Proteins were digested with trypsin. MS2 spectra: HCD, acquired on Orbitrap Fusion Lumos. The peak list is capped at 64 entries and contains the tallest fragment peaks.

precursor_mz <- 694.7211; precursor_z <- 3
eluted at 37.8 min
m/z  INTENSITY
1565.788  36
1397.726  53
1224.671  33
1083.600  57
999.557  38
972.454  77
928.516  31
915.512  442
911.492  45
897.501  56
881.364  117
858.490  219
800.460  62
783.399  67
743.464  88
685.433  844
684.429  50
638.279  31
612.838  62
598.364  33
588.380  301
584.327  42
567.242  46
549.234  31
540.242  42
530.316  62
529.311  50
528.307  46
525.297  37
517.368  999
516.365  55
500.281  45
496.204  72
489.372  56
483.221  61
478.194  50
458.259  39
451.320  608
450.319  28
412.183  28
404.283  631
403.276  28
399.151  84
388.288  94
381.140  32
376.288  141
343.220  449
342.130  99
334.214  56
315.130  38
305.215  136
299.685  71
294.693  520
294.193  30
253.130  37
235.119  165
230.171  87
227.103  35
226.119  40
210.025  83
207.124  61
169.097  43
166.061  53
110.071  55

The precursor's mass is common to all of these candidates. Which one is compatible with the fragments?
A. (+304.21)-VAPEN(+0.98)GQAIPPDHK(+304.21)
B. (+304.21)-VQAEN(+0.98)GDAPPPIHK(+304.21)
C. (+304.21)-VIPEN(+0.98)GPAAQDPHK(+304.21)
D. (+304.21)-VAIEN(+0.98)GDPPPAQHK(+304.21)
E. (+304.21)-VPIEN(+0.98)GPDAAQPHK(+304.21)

(C)
Matching b and y ions: 6 for A, 4 for B, 21 for C, 4 for D and 13 for E.

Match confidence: almost certain
Fragment assignments: b2 517.368, y3 685.433, b1 404.283, y1 451.320, y2++ 294.693, y3++ 343.220, b6 915.512, y2 588.380, b5 858.490, internal PH 235.119, a1 376.288, intact tag 305.215, internal PEN(+0.98) 342.130, b4 743.464, internal PEN(+0.98)G 399.151, internal PEN(+0.98)GP 496.204, y12++ 783.399, y9++ 612.838, y4 800.460, internal PAAQD 483.221, internal PH-CO 207.124, b8 1083.600, b6-H2O 897.501, a2 489.372, immonium H 110.071, b11 1397.726, internal PEN(+0.98)GPA 567.242, y5-NH3 911.492, y6++ 500.281, internal PA 169.097, y8++ 584.327, internal GPA 226.119, internal AQD 315.130, y6 999.557, y12 1565.788, internal PE 227.103, y9 1224.671, y5 928.516, internal AQDP 412.183